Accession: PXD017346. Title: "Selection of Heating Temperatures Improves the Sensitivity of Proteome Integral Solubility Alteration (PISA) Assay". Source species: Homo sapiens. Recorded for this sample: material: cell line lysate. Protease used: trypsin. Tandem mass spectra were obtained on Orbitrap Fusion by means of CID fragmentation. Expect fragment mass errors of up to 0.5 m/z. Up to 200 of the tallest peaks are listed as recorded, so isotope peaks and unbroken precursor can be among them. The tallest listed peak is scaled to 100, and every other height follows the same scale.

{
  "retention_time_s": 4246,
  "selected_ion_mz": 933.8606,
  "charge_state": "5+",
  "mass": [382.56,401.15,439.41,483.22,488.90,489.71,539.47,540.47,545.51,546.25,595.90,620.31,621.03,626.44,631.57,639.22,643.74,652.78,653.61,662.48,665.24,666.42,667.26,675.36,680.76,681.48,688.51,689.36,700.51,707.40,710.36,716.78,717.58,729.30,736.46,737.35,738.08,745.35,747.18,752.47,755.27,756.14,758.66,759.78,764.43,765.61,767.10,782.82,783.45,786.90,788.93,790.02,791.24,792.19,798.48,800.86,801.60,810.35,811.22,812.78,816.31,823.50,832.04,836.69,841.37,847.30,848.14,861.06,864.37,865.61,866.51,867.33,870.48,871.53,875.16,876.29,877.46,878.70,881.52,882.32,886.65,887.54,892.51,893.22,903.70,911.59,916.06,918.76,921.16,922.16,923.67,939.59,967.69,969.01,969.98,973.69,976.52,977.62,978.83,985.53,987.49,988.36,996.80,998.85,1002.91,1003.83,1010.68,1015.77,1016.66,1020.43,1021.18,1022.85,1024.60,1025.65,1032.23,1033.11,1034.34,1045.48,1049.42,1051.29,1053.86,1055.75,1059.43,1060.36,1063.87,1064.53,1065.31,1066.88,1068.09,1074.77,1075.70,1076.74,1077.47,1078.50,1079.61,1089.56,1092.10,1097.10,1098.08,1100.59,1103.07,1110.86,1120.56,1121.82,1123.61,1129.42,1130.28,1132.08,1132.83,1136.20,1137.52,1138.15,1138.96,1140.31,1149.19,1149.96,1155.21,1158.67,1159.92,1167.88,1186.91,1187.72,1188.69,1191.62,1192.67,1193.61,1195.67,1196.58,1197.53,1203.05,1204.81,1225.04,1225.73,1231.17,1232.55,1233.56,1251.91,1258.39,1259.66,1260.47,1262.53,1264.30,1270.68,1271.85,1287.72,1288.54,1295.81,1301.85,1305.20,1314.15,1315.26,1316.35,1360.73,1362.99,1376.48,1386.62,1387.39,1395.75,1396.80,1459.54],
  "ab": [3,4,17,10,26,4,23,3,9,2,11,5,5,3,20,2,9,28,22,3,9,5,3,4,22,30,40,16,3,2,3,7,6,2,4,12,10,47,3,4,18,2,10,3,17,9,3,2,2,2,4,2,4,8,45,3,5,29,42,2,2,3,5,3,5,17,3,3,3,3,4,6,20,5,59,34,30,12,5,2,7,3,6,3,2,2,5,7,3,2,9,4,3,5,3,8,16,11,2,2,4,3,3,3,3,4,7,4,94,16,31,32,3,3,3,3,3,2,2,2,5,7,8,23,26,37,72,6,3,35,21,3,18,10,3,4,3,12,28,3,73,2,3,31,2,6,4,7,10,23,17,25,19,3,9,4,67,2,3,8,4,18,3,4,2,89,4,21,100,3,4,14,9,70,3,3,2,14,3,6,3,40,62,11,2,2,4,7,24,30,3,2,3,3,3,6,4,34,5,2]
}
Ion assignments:
483.22	y4
620.31	y5 +H
707.40	y6 +S
867.33	y7 +C[Carbamidomethyl]
1077.47	y9 +PL
539.47	y9++
595.90	y10++ +L
688.51	y12++ +AN
875.16	y15++ +EMI
1137.52	y19++
665.24	b4
764.43	b5 +V
976.52	b7 +LV
1089.56	b8 +L
1360.73	b11 +DGV
1074.77	b17++
1196.58	b19++ +DE
1314.15	b21++ +FS
1187.72	b19-H2O++ or b9-NH3
666.42	b4 M+1
765.61	b5 M+1
977.62	b7 M+1
1078.50	y9 M+1
Rank 1: [TMT6plex]-TYGNVLVLDGVIQC[Carbamidomethyl]TERDEFSYQEMIANLPLC[Carbamidomethyl]SHPNPR
Reliability: 0.99
Chemical formula: C200[13C]4H319N54[15N]O64S3 | Monoisotopic mass: 4664.2665 Da | Precursor error: +0.0 ppm | Share of listed intensity explained: 15% | Backbone bonds with an ion: 16 of 37 | Residues the ladder does not order: T1-N4, L6-V7, D9-V11, I12-R17, D18-E19, F20-S21, Y22-Q23, E24-I26, A27-N28, P30-L31, P35-R38